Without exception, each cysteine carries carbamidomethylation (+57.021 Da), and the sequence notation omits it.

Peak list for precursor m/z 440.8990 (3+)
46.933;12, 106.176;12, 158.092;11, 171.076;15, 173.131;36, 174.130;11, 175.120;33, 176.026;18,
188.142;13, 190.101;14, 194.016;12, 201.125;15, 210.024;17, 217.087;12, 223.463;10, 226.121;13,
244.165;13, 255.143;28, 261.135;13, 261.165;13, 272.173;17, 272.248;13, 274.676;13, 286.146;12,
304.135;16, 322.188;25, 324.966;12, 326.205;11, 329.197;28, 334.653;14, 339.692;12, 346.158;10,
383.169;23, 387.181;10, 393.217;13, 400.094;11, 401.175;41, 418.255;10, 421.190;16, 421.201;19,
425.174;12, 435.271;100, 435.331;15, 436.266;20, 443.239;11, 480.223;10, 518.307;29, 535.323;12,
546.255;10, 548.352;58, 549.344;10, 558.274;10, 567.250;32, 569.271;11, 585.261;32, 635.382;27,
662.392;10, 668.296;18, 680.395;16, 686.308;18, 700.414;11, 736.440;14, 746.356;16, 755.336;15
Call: ERDPSTSLLFR [almost certain]
Modified residues: none | Calculated mass: 1319.6834 Da | Precursor error: -6.2 ppm | Bond coverage: 8 of 10 | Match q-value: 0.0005 | Protein match: RRM domain-containing protein (CHLRE_01g038650v5, A0A2K3E780) | Organism: Chlamydomonas reinhardtii | Measured neutral mass: 1319.675 Da | Residues the ladder does not order: E1-R2, P4-S5
Identified fragments:
y1-NH3: 158.092
y1: 175.120
y4(2+): 274.676
b2: 286.146
y2: 322.188
b6-H2O(2+): 334.653
b3-H2O: 383.169
b7(2+): 387.181
b3: 401.175
y3: 435.271
b4-H2O: 480.223
y4: 548.352
b5-H2O: 567.250
b5: 585.261
y5: 635.382
b6-H2O: 668.296
b6: 686.308
y6: 736.440
b7-H2O: 755.336

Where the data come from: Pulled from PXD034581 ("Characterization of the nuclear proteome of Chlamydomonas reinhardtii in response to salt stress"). Sample organism: Chlamydomonas reinhardtii. The study examines how the green alga Chlamydomonas reinhardtii adapts to moderate salt stress, which raises neutral lipid content without slowing growth. Exponential-phase cultures were given 0.1 M NaCl or plain TAP medium for 24 hours, and the nuclear proteome was compared in three biological replicates per condition. Recorded for this sample: strain: CC-503 cw92 mt+; material: cells; extract: nuclear proteins; medium: TAP medium; time: 24 h. Digested with trypsin. The instrument in this experiment was maXis.